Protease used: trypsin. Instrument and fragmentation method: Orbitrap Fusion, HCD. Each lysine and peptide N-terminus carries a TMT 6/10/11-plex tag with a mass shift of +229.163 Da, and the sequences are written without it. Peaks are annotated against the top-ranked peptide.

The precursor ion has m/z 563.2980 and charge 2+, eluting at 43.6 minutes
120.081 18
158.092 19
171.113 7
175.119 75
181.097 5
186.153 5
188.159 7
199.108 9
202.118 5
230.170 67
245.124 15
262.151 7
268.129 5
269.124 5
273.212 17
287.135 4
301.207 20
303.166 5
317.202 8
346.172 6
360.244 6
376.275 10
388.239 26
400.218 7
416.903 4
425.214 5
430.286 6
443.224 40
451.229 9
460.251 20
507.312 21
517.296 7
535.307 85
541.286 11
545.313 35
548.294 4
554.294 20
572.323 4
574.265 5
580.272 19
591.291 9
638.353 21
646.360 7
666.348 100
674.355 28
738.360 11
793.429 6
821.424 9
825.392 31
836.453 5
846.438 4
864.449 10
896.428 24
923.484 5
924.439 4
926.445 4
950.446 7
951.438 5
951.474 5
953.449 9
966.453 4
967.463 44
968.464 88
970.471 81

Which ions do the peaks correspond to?
120.081 = imm(F) | 158.092 = y1-NH3 | 171.113 = int. PT-CO | 175.119 = y1 | 181.097 = int. PT-H2O | 199.108 = int. PT | 230.170 = whole tag | 245.124 = y2-NH3 | 262.151 = y2 | 273.212 = a1 | 301.207 = b1 | 346.172 = y3-NH3 | 360.244 = a2 | 388.239 = b2 | 443.224 = y4-NH3 | 460.251 = y4 | 507.312 = a3 | 517.296 = b3-H2O | 535.307 = b3 | 554.294 = p-H2O(2+) | 574.265 = y5-NH3 | 591.291 = y5 | 638.353 = a4 | 666.348 = b4 | 738.360 = y6 | 825.392 = y7 | 836.453 = a6 | 846.438 = b6-H2O | 864.449 = b6 | 923.484 = a7 | 951.474 = b7

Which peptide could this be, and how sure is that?
ASFMPTSR, probability 99%